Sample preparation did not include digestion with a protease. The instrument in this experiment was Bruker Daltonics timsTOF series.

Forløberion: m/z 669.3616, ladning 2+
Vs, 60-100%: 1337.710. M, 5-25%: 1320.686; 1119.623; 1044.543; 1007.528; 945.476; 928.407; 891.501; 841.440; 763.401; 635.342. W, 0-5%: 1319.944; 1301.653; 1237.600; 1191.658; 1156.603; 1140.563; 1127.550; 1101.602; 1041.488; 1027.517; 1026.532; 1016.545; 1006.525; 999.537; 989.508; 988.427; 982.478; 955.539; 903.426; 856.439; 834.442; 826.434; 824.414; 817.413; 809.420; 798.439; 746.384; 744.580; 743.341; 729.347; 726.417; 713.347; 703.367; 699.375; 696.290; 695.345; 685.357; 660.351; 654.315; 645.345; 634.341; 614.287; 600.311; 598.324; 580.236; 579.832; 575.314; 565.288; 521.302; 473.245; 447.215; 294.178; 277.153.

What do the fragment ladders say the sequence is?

The precursor at m/z 669.3616, charge 2+, has a neutral mass of 1336.709 Da.

y series (read from the C-terminus; start 19.018, water plus a proton):
y2 294.178: +275.160 = a gap that could be F + K
y4 521.302: +227.124 = a gap that could be A + R, or L/I + N, or Q + V
y5 635.342: +114.040 = N
y6 763.401: +128.059 = Q
y7 891.501: +128.100 = K
y8 1006.525: +115.024 = D
y9 1119.623: +113.098 = L/I
Last y ion to whole peptide (MH+): 218.09 = a gap that could be A + F

From the N-terminus, the b series, with one proton (1.007) as its origin:
b? 447.215: +446.208 = an unread stretch
b? 575.314: +128.099 = K
b? 703.367: +128.053 = Q
b? 817.413: +114.046 = N
b? 945.476: +128.063 = Q
b? 1044.543: +99.067 = V
The whole peptide (MH+ - H2O) lies 275.16 above the last b ion, matching a gap that could be F + K

Combined: <218.09>LDKQNQV<275.160>. These steps give only the mass of each gap. Mass does not tell L from I, so L stands for either.

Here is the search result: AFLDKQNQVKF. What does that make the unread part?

AF accounts for the 218.09 gap (calc. 218.106).
KF accounts for the 275.160 gap (calc. 275.163).
Total: 1336.714 Da calculated, 1336.709 Da from the precursor.

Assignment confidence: firm
Peaks accounted for: 1337.710 prec | 1044.543 b9 | 1119.623 y9 | 945.476 b8 | 891.501 y7 | 635.342 y5 | 763.401 y6 | 1101.602 y9-H2O | 703.367 b6 | 294.178 y2 | 575.314 b5 | 685.357 b6-H2O | 817.413 b7 | 1016.545 a9 | 447.215 b4 | 473.245 b8++ | 521.302 y4 | 1006.525 y8 | 1027.517 b9-NH3 | 660.351 prec-H2O++ | 277.153 y2-NH3 | 746.384 y6-NH3 | 1026.532 b9-H2O | 989.508 y8-NH3